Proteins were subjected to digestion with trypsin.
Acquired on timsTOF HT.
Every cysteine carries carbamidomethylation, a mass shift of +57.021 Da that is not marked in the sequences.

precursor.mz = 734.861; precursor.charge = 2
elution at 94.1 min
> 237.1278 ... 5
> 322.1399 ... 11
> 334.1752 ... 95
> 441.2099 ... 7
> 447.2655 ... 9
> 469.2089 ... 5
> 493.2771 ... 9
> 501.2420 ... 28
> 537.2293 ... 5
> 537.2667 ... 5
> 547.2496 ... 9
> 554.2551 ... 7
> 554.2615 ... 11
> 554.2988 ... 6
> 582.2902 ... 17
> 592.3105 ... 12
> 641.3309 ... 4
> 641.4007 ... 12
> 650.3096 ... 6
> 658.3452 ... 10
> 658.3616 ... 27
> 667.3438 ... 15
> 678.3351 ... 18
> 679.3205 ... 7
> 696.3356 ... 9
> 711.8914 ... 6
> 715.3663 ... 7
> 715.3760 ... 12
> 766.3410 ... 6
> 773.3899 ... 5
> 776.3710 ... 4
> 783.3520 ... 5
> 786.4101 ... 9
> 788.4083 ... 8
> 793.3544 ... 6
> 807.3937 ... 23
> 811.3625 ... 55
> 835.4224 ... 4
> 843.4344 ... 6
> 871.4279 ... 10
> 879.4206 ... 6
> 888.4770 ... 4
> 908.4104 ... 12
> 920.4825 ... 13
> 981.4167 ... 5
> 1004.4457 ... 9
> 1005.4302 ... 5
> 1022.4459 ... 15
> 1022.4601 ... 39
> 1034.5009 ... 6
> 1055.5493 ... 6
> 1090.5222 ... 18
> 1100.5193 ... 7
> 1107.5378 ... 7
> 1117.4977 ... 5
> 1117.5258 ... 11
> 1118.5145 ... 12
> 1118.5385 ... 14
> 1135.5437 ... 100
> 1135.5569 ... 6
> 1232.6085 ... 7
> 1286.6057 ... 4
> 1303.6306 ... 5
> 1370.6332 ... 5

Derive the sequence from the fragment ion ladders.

The neutral mass is 1467.707 Da for the 2+ precursor at m/z 734.861.

y series, C-terminal residue first, counted from water plus a proton (19.018):
y2 237.1278: +218.1100 = possibly A + F (order not shown)
y3 334.1752: +97.0474 = P
y4 447.2655: +113.0903 = L/I
y6 658.3616: +211.0961 = possibly N + P (order not shown)
y7 773.3899: +115.0283 = D
Last y -> MH+ (whole peptide): 695.32 = a gap that this step does not resolve

b series | from N-terminus | start H+ (1.007):
b? 322.1399: +321.1326 = a gap that this step does not resolve
b? 469.2089: +147.0690 = F
b? 582.2902: +113.0813 = L/I
b? 696.3356: +114.0454 = N
b? 811.3625: +115.0269 = D
b? 908.4104: +97.0479 = P
b? 1022.4601: +114.0497 = N
b? 1135.5437: +113.0836 = L/I
b? 1232.6085: +97.0648 = P
b? 1303.6306: +71.0221 = A
Final b -> MH+ less water: 147.07 = F

Combined: [gap 321.1326]FLNDPNLPAF. These steps give only the mass of each gap. L is written for L/I.

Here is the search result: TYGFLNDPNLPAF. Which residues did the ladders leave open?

321.1326 Da is TYG, whose residues add up to 321.132.
Calculated mass 1467.703 Da; observed 1467.707 Da.

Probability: 0.99
Identified fragments:
1135.5437 b10
334.1752 y3
811.3625 b7
1022.4601 b9
658.3616 y6
678.3351 b6-H2O
582.2902 b5
1118.5385 b10-H2O iso1
908.4104 b8
1118.5145 b10-NH3
322.1399 b3
1117.5258 b10-H2O
1004.4457 b9-H2O
493.2771 int(PNLPA)
447.2655 y4
696.3356 b6
679.3205 b6-NH3
1232.6085 b11
793.3544 b7-H2O
554.2988 a5
1005.4302 b9-NH3
773.3899 y7
1303.6306 b12
237.1278 y2
469.2089 b4
641.3309 y6-NH3
1286.6057 b12-NH3